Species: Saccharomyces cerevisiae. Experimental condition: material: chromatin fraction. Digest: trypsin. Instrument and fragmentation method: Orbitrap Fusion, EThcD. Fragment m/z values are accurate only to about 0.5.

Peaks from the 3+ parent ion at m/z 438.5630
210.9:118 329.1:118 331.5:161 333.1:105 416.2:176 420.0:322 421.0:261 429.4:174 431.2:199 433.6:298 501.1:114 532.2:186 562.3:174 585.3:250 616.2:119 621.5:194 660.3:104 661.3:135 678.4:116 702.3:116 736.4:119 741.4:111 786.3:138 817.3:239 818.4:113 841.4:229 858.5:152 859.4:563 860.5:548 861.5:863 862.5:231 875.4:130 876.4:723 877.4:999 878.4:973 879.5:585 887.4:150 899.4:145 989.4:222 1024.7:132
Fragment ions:
- z6, 736.4
- z7, 899.4
- b4, 562.3
- b5, 661.3
- c3, 416.2
- c5, 678.4
- c6, 841.4
Interpretation: RLEYVYEVDK [75%] / anything else [25%]
Neutral mass: 1312.667 Da